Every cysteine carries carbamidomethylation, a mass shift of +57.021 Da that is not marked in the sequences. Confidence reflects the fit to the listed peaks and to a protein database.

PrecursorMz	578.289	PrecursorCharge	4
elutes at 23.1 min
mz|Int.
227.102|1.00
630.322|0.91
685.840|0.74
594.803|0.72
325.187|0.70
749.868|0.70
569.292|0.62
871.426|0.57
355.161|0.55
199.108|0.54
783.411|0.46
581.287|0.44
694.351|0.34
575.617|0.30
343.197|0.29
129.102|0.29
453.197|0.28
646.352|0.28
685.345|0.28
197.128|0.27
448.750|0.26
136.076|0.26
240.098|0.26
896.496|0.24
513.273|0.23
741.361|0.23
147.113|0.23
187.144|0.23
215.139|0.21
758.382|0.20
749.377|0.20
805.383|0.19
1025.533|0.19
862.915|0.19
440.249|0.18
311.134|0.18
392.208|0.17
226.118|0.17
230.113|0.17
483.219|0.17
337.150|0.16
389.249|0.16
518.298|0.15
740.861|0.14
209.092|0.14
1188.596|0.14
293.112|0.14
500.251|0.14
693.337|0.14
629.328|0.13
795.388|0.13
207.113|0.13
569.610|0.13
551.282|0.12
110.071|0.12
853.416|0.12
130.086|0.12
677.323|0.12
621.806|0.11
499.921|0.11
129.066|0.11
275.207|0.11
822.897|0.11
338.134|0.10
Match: ITQPEPEQQAYELHQENKK 0.99
Calculated monoisotopic mass: 2309.1288 Da
Matched intensity: 86%
Measured neutral mass: 2309.127 Da
Order taken from the database: I1-T2
Identified fragments: {"110.071": "H immonium", "129.102": "y(1)-H2O+", "130.086": "y(1)-NH3+", "136.076": "Y immonium", "147.113": "y(1)+", "187.144": "a(2)+", "197.128": "b(2)-H2O+", "199.108": "int PE-CO", "209.092": "int PE-H2O", "215.139": "b(2)+", "226.118": "int QP", "227.102": "int PE", "230.113": "int TQ", "275.207": "y(2)+", "293.112": "int YE", "325.187": "b(3)-H2O+", "337.150": "int QPE-H2O", "343.197": "b(3)+", "355.161": "int QPE", "389.249": "y(3)+", "392.208": "y(6)++", "440.249": "b(4)+", "448.750": "y(7)++", "453.197": "int PEPE", "483.219": "int PEQQ", "513.273": "y(8)++", "518.298": "y(4)+", "551.282": "b(5)-H2O+", "569.292": "b(5)+", "581.287": "y(14)+++", "594.803": "y(9)++", "621.806": "y(10)-NH3++", "629.328": "y(5)-NH3+", "630.322": "y(10)++", "646.352": "y(5)+", "685.345": "y(11)-H2O++", "685.840": "y(11)-NH3++", "694.351": "y(11)++", "749.377": "y(12)-H2O++", "749.868": "y(12)-NH3++", "758.382": "y(12)++", "783.411": "y(6)+", "795.388": "b(7)+", "822.897": "y(13)++", "862.915": "y(14)-NH3++", "871.426": "y(14)++", "896.496": "y(7)+", "1025.533": "y(8)+", "1188.596": "y(9)+"}

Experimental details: Sample details: run type: standard. Ion dissociation was performed by HCD. No biological sample was used; the peptides were synthesised.